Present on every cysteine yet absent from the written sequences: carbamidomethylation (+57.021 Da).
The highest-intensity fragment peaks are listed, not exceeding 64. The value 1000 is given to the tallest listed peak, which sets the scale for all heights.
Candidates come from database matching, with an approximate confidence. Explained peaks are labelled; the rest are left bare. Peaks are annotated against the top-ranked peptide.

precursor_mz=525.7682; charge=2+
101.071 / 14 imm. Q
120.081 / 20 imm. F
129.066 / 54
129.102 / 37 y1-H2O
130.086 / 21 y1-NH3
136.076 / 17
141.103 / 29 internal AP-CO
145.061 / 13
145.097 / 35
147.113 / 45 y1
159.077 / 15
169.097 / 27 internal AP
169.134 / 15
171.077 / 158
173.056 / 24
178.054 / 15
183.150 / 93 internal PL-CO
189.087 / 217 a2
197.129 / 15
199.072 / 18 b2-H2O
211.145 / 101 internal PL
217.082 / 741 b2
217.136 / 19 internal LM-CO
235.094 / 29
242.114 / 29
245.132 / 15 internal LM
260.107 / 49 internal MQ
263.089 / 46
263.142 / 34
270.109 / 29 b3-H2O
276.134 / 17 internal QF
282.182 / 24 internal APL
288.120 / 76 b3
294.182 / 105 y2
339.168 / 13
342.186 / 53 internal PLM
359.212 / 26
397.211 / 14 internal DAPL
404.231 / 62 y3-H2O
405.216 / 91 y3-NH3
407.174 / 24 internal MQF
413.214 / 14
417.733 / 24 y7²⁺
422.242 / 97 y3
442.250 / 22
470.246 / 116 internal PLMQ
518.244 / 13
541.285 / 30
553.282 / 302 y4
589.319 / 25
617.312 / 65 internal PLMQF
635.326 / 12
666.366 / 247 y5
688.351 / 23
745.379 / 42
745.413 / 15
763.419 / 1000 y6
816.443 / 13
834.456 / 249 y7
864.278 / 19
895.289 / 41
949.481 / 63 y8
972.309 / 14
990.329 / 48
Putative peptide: TDAPLMQFK - confident
Modified residues: none; Precursor mass error: +0.3 ppm; Cleavages seen: 8 of 8; Species: Mus musculus; Observed mass: 1049.522 Da

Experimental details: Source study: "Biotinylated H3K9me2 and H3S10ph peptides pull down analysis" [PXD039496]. The sample is from Mus musculus. Conditions of this sample: strain: EGFP-SSC cell line; material: spermatogonial stem cell lysate; treatment: H3S10ph peptide bait; time: 48 h differentiation co-culture; extract: biotin-streptavidin peptide pull-down, on-bead digest. The proteins were cleaved with trypsin. MS used: Orbitrap Fusion Lumos. Where isotope peaks gave a fragment's charge, it was converted to its singly charged m/z.